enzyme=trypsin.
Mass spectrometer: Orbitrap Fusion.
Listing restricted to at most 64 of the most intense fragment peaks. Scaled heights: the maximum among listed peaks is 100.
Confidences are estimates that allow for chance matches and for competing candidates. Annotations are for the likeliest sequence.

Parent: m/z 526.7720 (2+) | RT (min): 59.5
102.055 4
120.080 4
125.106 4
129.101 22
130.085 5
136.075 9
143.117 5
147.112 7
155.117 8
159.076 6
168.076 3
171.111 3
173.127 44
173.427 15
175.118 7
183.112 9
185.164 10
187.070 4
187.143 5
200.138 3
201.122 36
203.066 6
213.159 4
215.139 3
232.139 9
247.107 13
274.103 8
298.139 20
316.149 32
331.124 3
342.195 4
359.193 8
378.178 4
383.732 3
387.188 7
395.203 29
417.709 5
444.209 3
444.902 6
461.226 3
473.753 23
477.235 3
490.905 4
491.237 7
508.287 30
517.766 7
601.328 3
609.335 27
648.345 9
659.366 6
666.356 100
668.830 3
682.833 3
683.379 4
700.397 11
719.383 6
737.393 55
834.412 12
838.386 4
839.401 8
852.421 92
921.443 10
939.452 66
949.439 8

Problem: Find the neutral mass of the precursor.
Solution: The m/z less the proton mass (1.00728), all multiplied by 2, is 1051.529 Da.

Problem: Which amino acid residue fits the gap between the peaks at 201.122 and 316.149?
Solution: A residue mass of 115.027, that of aspartate (D), matches the observed gap of 115.027.

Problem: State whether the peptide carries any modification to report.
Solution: None to report.

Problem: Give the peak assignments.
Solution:
- y1 +R, 175.118
- y2 +G, 232.139
- y3 +Y, 395.203
- y4 +I, 508.287
- y5 +T, 609.335
- y6 +G, 666.356
- y7 +A, 737.393
- y8 +D, 852.421
- y9 +S, 939.452
- b2 +LS, 201.122
- b3 +D, 316.149
- b4 +A, 387.188
- b5 +G, 444.209
- y3-NH3, 378.178
- y6-H2O, 648.345
- y7-H2O, 719.383
- y8-H2O, 834.412
- y8-H2O^2, 417.709
- y9-H2O, 921.443
- y9-H2O^2, 461.226
- b2-H2O, 183.112
- b3-H2O, 298.139
- a2, 173.127
- a4, 359.193
- p-H2O^2, 517.766
- internal GT, 159.076
- internal DA, 187.070
- internal TI-CO, 187.143
- internal SD, 203.066
- internal TI, 215.139
- internal SDA, 274.103
- internal SDAG, 331.124
- immonium Y, 136.075

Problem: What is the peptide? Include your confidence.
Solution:
1. LSDAGTIYGR (prob. 0.99)

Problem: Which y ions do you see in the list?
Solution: y1, y2, y3, y4, y5, y6, y7, y8 and y9.

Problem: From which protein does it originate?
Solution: dihydrouracil dehydrogenase (NAD(+)) (ygfK, A0ABV1D8K3, Enterocloster hominis), residues 842 to 851.

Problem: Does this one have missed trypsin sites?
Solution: No.